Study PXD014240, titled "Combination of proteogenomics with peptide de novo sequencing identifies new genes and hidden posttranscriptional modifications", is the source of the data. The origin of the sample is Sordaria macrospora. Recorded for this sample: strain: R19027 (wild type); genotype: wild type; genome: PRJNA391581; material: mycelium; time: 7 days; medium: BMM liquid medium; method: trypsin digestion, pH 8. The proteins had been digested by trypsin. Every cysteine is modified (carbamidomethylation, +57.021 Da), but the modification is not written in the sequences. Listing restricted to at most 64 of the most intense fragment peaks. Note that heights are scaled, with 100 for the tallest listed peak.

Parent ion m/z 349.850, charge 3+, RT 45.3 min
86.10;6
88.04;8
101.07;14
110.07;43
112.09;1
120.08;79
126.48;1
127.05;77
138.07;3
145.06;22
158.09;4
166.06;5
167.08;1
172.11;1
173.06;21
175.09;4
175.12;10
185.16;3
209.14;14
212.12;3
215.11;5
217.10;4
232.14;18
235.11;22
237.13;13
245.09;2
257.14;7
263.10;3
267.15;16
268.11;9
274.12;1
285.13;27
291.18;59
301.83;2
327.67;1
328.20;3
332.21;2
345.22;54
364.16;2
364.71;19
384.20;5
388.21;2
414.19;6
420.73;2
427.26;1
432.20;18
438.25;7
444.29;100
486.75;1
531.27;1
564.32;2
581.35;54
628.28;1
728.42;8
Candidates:
1. GDFFHVIGR 0.99
Elemental formula: C49H70N14O12
Monoisotopic mass: 1046.5298 Da
Matched intensity: 80%
Cleavages seen: 7 of 8
Protein's organism: Sordaria macrospora
Precursor neutral mass: 1046.528 Da
Residues the ladder does not order: G1-D2
Marked peaks: immonium L/I 86.10, immonium D 88.04, immonium H 110.07, immonium R-NH3 112.09, immonium F 120.08, a2 145.06, y1-NH3 158.09, b2 173.06, y1 175.12, HV-CO internal 209.14, y2-NH3 215.11, y2 232.14, DF-CO internal 235.11, HV internal 237.13, FH-CO internal 257.14, DF internal 263.10, FH internal 285.13, y5++ 291.18, y3-NH3 328.20, y3 345.22, y6++ 364.71, FHV internal 384.20, y4-NH3 427.26, FFH internal 432.20, y7++ 438.25, y4 444.29, y8-H2O++ 486.75, FFHV internal 531.27, y5-NH3 564.32, y5 581.35, y6 728.42